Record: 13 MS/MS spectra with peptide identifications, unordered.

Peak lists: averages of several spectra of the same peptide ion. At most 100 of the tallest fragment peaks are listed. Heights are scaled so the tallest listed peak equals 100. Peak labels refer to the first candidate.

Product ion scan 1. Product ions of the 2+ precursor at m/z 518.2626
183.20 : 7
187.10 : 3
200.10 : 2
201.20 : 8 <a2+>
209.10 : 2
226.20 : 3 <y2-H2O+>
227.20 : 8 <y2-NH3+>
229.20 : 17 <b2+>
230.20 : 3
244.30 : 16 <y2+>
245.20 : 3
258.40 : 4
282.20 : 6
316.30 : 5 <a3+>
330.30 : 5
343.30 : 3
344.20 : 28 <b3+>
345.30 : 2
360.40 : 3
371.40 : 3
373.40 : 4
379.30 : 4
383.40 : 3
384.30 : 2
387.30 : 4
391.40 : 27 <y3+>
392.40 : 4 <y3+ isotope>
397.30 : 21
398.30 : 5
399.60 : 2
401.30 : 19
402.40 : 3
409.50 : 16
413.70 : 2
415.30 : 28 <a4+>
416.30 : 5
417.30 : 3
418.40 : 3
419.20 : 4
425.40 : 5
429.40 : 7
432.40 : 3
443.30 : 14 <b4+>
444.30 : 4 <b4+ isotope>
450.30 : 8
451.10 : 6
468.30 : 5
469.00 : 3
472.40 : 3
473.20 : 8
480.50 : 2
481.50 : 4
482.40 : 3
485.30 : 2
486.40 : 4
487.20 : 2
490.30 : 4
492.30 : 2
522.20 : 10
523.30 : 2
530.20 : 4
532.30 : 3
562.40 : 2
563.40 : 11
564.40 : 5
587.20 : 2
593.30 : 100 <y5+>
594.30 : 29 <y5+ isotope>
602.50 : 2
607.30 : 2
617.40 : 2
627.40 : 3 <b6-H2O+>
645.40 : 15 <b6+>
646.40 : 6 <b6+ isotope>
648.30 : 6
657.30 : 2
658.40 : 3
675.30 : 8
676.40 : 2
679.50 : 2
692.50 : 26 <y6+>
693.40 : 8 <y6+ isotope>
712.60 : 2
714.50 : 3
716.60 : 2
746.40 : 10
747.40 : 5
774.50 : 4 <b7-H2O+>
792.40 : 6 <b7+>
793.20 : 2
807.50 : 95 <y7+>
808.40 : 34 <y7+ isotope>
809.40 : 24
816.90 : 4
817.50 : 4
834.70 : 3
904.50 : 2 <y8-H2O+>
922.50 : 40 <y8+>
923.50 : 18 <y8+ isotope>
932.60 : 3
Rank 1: IDDVAMFPK (0.99)
Intensity explained: 61%; Protein's organism: Schizosaccharomyces pombe

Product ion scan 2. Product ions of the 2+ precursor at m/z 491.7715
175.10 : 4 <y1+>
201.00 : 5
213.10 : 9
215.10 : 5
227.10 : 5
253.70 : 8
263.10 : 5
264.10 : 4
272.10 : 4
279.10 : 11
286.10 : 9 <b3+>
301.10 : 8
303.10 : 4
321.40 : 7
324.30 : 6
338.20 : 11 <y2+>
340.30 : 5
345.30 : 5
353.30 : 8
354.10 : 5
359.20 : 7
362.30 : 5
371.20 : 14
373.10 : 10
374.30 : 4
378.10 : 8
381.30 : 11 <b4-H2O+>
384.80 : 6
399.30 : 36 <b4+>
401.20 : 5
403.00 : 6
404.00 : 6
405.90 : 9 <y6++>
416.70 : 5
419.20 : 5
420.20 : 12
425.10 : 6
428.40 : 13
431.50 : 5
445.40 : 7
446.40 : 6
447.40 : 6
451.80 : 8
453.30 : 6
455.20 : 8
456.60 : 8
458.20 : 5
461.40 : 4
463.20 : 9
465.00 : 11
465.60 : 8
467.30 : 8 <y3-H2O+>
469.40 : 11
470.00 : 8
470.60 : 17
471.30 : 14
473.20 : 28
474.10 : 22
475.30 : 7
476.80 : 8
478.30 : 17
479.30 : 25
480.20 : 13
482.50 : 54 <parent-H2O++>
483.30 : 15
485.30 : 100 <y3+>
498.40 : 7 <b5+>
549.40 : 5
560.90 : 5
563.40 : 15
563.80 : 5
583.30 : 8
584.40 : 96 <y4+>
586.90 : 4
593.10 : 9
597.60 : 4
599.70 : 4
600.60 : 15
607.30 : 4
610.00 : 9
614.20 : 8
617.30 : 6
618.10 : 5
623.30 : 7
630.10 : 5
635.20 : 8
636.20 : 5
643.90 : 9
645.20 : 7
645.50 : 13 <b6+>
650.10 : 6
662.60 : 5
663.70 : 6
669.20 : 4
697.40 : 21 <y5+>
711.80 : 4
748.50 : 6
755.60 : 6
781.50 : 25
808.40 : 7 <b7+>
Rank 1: GDLLVFYR (0.99)
Intensity explained: 35%; Protein's organism: Schizosaccharomyces pombe

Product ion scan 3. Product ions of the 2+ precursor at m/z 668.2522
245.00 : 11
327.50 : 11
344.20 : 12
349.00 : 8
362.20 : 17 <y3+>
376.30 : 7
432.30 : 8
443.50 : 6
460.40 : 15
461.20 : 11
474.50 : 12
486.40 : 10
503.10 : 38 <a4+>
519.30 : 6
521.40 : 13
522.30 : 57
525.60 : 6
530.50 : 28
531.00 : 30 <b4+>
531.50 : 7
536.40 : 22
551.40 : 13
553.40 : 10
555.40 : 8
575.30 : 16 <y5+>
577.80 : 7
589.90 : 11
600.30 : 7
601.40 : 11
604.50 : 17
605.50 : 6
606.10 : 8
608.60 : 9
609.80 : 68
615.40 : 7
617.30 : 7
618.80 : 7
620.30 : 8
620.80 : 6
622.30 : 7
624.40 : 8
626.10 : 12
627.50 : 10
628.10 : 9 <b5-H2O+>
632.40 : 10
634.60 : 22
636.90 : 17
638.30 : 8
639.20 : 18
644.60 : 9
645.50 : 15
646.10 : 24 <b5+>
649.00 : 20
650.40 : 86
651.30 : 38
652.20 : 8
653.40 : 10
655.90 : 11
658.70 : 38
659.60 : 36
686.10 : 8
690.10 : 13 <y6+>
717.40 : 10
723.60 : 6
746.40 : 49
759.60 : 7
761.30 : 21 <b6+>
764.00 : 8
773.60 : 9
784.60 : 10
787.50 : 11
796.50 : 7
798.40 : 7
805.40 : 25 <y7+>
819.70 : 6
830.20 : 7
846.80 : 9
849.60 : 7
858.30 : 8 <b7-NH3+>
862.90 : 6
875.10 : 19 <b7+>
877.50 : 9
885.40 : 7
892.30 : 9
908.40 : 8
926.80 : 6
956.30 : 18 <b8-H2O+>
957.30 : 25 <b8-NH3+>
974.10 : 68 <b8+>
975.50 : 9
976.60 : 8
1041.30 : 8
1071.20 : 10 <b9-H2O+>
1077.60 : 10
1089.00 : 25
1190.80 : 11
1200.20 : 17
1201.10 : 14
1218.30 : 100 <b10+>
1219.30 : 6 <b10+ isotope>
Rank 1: DNDWDDNVDEV (0.99)
Intensity explained: 28%; Protein's organism: Schizosaccharomyces pombe

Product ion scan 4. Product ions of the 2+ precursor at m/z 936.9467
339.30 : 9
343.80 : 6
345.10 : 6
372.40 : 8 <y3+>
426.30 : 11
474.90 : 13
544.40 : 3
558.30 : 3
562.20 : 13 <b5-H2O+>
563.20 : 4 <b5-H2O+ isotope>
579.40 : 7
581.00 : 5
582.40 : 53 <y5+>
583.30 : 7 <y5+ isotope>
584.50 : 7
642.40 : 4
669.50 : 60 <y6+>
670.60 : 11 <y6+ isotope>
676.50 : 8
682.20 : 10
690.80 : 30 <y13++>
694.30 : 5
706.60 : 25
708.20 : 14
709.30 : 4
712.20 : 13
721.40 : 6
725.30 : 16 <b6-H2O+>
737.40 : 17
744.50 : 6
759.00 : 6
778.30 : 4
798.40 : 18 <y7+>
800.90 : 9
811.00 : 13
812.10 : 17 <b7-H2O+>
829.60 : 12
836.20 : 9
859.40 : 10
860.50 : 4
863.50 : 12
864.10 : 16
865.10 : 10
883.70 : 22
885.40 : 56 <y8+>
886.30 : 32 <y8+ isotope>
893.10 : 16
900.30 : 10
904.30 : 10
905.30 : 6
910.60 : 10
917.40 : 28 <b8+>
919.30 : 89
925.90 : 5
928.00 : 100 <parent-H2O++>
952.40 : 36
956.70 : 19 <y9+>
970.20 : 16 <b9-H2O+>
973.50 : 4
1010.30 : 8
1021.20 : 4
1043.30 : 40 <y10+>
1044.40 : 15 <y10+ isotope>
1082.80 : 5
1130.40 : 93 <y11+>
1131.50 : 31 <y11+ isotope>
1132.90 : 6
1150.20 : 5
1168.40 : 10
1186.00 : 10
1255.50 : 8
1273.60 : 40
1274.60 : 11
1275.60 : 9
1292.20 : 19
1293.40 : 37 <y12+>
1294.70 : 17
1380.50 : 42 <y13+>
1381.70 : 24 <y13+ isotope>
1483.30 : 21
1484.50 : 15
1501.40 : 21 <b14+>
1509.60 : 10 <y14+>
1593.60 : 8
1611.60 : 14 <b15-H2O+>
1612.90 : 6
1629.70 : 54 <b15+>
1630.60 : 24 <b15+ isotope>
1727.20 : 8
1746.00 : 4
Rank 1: ESFESYSSASESPLKPK (0.99)
Intensity explained: 56%; Protein's organism: Schizosaccharomyces pombe

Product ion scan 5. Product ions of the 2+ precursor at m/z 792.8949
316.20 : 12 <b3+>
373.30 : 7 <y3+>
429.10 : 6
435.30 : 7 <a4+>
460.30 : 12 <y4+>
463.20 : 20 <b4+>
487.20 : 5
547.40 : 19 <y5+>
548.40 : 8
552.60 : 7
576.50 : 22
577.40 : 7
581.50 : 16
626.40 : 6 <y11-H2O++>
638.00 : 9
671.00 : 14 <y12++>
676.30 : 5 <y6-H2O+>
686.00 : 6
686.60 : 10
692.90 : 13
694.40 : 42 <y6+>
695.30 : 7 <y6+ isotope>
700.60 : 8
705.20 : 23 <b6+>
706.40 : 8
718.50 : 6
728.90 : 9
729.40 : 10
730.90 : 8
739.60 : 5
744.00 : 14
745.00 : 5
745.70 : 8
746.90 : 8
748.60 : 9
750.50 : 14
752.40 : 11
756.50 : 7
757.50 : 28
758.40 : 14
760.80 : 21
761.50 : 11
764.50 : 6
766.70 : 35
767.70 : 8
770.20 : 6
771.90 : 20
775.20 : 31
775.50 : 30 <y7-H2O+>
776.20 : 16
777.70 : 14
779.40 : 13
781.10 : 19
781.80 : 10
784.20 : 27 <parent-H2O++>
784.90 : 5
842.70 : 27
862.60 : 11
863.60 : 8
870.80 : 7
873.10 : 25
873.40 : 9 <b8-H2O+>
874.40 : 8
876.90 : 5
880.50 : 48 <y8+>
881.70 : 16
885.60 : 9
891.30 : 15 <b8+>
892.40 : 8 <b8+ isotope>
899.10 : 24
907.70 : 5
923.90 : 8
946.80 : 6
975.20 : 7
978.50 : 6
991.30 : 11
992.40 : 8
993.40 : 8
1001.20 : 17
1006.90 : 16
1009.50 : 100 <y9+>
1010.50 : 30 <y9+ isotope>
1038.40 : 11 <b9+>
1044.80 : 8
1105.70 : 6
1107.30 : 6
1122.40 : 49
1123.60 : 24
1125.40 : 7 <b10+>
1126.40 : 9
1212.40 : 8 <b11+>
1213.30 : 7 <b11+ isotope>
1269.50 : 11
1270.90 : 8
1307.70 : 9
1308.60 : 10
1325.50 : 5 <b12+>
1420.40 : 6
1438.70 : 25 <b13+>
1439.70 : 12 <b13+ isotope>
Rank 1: DEAFIESVM[+15.9949]SSLLK (0.99)
Intensity explained: 37%; Protein's organism: Schizosaccharomyces pombe

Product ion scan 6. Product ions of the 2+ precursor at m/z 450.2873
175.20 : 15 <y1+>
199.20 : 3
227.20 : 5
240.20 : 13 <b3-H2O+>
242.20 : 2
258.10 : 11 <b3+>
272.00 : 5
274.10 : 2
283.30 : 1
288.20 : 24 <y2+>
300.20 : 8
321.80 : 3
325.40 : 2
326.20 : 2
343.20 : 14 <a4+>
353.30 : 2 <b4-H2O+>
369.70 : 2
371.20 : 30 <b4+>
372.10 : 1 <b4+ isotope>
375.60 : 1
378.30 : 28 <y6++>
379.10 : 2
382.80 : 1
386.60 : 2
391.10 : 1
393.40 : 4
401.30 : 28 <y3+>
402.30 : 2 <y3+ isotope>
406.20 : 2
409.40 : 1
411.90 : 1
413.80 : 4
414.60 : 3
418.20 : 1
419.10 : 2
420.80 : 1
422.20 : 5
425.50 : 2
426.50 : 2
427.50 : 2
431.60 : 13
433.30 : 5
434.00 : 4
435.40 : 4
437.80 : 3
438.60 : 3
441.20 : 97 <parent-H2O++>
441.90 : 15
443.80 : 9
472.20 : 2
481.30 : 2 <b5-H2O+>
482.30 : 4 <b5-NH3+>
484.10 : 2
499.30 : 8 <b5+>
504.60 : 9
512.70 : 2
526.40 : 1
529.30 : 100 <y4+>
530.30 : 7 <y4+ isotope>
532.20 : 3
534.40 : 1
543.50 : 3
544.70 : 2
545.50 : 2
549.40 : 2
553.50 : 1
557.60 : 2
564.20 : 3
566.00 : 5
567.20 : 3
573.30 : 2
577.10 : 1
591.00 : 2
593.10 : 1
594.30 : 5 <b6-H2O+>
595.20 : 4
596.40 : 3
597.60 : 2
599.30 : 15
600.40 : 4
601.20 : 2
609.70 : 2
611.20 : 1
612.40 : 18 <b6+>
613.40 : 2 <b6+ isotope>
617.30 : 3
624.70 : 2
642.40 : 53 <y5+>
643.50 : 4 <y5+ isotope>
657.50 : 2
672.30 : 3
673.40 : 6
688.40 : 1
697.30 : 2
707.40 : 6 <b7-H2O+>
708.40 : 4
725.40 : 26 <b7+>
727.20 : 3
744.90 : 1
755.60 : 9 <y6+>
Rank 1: GSLIQILR (0.99)
Intensity explained: 68%; Protein's organism: Schizosaccharomyces pombe

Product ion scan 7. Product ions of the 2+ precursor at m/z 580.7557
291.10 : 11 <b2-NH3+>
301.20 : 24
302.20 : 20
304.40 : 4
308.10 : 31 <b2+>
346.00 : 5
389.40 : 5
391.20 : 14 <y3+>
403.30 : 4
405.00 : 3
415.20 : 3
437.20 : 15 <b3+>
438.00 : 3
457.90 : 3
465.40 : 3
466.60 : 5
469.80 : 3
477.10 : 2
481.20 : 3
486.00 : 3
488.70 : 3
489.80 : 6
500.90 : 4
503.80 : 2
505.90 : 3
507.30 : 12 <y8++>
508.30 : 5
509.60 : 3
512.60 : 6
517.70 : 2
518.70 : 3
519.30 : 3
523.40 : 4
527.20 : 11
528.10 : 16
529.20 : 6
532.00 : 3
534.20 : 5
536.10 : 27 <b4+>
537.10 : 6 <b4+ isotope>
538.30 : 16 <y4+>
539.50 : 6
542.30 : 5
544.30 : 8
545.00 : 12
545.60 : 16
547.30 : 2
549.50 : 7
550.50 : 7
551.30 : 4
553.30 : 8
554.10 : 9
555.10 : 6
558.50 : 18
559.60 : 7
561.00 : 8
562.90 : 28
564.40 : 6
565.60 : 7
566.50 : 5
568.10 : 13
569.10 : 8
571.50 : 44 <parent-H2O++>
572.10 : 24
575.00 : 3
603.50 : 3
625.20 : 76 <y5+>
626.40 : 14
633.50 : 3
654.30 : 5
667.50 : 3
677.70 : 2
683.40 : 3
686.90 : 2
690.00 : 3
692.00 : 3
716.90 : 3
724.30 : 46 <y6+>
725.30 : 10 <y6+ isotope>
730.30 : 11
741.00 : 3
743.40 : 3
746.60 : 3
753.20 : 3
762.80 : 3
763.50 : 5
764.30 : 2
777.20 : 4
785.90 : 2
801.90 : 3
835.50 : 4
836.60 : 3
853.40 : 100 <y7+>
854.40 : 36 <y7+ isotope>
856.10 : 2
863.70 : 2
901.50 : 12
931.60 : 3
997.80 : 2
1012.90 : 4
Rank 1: FC[+57.0215]EVSFSER (0.99)
Intensity explained: 46%; Protein's organism: Schizosaccharomyces pombe

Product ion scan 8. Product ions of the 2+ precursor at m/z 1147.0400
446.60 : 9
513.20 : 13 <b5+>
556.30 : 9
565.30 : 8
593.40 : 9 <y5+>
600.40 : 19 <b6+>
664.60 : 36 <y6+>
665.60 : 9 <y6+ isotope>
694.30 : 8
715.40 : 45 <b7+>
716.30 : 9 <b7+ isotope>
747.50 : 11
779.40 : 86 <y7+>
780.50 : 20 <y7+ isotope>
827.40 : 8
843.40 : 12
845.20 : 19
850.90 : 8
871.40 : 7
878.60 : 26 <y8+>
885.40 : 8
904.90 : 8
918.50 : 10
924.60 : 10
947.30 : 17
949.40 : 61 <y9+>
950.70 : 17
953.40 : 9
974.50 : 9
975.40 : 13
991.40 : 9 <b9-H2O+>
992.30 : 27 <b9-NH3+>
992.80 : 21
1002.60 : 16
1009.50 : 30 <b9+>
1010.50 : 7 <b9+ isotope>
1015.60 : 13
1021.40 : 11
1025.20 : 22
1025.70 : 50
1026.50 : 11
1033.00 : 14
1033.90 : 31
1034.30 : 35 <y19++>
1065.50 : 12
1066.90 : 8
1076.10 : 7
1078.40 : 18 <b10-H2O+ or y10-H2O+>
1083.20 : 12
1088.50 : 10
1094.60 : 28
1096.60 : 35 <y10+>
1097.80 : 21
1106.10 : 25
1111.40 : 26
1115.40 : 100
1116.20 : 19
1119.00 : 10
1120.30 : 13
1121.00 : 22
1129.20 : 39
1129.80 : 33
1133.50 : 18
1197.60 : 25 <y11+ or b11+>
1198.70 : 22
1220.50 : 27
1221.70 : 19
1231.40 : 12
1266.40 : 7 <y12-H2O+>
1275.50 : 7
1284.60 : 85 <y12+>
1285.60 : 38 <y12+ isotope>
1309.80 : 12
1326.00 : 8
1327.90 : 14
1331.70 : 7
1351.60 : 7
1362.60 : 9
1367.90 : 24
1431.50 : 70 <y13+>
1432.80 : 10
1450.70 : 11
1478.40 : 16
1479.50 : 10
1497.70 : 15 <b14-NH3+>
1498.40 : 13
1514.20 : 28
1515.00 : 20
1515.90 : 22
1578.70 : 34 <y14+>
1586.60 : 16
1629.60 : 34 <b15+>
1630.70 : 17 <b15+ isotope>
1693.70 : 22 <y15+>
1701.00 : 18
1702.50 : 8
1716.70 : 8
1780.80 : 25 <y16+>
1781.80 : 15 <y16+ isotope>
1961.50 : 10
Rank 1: IIGNDSDFFSTM[+15.9949]AVDAM[+15.9949]LSVK (0.99)
Intensity explained: 43%; Protein's organism: Schizosaccharomyces pombe

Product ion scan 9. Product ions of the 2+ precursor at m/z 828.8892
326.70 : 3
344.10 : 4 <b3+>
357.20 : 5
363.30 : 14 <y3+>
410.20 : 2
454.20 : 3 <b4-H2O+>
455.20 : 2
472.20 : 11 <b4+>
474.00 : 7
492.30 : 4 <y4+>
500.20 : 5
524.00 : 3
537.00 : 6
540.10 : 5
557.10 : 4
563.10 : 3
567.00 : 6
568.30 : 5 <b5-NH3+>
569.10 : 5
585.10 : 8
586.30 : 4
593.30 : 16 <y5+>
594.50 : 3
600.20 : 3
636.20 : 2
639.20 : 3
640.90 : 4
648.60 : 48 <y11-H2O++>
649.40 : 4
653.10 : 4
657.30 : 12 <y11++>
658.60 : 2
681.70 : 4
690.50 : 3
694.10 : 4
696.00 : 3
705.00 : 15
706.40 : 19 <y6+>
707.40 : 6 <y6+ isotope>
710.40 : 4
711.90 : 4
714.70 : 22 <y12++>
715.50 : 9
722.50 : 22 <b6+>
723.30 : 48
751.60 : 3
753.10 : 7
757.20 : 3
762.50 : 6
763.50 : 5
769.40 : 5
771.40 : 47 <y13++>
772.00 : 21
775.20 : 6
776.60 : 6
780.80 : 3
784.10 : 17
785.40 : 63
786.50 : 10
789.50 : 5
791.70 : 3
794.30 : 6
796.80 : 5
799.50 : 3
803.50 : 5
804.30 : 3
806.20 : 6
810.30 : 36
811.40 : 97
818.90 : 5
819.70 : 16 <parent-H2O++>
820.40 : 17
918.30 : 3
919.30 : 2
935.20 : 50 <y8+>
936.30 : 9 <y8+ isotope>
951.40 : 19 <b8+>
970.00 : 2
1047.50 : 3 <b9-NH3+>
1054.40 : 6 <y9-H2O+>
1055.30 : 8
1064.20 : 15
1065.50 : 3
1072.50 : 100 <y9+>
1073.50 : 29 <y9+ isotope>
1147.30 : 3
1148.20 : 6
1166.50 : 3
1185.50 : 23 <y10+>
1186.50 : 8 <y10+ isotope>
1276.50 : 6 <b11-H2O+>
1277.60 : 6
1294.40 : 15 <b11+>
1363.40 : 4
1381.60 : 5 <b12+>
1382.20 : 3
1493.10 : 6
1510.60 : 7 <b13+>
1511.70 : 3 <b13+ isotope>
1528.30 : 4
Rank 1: DLDQIHNDLTESEK (0.99)
Intensity explained: 47%; Protein's organism: Schizosaccharomyces pombe

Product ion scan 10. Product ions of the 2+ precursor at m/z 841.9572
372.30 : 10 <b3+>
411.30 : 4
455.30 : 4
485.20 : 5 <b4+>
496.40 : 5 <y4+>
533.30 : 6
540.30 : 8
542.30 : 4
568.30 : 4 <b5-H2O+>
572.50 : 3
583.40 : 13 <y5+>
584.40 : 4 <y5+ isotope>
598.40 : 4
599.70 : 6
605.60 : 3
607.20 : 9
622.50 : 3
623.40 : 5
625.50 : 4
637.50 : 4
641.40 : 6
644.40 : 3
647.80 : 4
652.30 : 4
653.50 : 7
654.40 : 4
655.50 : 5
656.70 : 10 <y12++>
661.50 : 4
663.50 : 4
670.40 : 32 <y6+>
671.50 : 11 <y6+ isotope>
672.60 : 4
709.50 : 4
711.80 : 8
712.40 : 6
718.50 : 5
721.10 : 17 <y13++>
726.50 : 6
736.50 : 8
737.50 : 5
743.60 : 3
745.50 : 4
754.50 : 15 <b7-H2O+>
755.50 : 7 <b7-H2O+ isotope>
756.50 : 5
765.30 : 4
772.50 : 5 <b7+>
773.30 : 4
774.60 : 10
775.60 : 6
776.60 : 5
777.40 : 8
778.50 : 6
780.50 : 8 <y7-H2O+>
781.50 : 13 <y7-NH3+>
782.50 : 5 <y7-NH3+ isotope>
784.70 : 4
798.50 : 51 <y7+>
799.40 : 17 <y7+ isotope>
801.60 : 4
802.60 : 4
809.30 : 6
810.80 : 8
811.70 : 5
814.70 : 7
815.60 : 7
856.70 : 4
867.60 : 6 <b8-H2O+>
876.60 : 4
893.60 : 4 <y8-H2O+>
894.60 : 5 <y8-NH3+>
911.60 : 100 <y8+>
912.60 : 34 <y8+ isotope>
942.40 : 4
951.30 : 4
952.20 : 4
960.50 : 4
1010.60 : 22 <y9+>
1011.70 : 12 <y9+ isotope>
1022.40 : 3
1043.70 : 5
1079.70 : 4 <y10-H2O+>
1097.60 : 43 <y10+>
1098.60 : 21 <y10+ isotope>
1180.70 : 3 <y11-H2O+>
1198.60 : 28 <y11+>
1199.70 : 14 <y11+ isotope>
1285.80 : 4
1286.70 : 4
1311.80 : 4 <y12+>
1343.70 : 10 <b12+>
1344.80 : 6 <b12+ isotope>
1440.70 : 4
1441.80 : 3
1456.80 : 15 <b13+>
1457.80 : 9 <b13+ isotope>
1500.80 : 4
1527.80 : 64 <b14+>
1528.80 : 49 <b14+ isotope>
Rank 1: IEELTSVIQSSRLAH (0.99)
Intensity explained: 69%

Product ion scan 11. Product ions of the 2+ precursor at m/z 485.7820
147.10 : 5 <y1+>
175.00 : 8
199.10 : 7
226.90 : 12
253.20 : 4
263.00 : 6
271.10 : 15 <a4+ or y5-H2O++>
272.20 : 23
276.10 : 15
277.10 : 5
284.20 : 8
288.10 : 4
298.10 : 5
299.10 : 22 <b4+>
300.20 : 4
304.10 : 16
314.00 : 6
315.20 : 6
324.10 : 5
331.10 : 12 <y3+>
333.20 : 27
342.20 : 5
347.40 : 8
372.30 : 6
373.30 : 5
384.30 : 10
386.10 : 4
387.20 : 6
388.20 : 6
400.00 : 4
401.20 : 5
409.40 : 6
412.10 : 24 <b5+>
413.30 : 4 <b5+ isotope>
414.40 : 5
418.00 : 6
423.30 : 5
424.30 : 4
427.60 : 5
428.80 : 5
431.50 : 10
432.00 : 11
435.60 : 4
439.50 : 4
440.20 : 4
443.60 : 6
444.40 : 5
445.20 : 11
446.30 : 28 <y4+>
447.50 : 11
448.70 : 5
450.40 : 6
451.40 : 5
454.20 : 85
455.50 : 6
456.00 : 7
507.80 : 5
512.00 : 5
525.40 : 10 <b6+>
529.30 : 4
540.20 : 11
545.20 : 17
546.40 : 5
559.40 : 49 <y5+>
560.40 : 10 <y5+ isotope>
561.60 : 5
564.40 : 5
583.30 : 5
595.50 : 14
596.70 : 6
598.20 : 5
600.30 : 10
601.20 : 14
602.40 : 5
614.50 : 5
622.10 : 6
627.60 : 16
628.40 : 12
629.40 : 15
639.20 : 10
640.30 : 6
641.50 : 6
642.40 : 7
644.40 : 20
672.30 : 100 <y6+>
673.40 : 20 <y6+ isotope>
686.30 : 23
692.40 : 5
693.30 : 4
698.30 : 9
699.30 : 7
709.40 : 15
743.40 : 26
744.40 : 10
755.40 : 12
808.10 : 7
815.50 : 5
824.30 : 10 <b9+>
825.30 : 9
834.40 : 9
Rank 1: AGGIIIDPSK (0.99)
Intensity explained: 28%; Protein's organism: Schizosaccharomyces pombe

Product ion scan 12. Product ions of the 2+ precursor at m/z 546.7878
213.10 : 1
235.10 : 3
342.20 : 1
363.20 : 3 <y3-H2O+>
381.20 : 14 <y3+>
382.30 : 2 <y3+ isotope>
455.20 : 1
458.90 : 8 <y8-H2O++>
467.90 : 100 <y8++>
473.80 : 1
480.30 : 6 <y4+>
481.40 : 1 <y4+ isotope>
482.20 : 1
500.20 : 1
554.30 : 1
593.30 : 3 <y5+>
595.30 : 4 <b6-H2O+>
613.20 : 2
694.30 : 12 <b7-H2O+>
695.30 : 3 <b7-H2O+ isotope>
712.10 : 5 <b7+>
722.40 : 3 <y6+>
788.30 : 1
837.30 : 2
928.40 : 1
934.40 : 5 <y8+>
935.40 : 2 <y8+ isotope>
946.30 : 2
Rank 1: GTPDEIVPHK (0.99)
Intensity explained: 90%; Protein's organism: Schizosaccharomyces pombe

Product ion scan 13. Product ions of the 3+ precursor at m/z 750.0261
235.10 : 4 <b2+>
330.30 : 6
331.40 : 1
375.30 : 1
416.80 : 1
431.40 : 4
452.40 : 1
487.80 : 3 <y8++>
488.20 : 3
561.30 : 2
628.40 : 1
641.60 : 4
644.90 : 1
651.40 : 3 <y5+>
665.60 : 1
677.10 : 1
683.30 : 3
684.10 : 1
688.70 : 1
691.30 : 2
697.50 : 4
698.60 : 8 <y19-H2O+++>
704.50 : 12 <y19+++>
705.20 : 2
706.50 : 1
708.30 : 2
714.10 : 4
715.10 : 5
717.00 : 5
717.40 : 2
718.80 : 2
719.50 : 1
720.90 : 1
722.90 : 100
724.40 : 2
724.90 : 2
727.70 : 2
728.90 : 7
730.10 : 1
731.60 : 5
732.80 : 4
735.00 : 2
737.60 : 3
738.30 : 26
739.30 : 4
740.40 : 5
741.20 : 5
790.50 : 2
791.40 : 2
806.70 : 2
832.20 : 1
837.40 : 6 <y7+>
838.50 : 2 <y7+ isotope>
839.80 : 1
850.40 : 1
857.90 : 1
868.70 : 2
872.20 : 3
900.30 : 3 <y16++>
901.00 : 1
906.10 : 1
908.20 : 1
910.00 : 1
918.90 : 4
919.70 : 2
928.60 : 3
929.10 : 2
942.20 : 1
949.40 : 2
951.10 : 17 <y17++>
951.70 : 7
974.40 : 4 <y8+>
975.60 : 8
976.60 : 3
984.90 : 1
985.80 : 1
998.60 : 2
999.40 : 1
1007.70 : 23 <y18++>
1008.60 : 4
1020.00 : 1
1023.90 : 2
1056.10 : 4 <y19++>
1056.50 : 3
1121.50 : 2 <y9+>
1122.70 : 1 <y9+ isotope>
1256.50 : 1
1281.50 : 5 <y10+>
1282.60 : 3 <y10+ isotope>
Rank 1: HPLTGGGM[+15.9949]TVC[+57.0215]FHDAYLLSR (0.99)
Intensity explained: 25%; Protein's organism: Schizosaccharomyces pombe

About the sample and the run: The origin of the sample is Schizosaccharomyces pombe. Method used for fragmentation: CID. Expect fragment mass errors of up to 0.5 m/z.